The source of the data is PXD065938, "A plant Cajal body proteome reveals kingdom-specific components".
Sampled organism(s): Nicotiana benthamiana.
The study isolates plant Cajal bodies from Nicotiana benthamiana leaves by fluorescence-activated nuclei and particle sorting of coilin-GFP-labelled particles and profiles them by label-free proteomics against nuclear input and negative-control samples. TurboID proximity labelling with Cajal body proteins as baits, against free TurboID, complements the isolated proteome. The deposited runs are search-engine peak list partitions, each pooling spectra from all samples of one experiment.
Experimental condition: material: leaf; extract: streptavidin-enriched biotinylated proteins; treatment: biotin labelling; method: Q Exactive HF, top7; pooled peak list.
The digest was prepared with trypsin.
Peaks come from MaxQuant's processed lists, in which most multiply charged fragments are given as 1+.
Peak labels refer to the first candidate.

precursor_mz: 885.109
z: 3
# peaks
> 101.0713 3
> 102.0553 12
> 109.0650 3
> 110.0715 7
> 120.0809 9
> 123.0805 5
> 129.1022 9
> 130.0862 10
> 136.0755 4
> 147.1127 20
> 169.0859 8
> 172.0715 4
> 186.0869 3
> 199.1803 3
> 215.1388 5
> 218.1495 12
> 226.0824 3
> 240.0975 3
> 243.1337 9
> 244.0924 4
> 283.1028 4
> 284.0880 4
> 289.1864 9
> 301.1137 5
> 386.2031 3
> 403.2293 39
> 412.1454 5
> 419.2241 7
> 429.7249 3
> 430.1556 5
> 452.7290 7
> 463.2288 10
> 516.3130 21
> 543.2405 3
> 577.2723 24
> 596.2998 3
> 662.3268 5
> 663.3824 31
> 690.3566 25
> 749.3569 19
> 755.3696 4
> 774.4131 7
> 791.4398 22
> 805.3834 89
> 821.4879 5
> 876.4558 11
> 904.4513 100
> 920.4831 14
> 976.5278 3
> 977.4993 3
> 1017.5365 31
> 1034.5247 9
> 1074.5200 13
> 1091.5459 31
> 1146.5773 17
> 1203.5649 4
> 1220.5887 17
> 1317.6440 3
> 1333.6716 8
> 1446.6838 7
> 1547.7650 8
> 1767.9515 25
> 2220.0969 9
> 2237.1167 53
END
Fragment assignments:
101.0713  imm. Q
102.0553  a1
129.1022  y1-H2O
130.0862  y1-NH3
136.0755  imm. Y
147.1127  y1
218.1495  y2
240.0975  b2-H2O
452.7290  y8 2+
596.2998  b10 2+
805.3834  y7
904.4513  y8
976.5278  b8
1333.6716  y12
Interpretation: EQYDAKLKSQETQLSVSQ(deam)EELAK
P(correct): 50%
Other candidates: EQYDAKLKSQETQSLVSQ(deam)EELAK 5%; something else 45%
The order of two neighbouring residues is in doubt.
Neutral mass: 2652.305 Da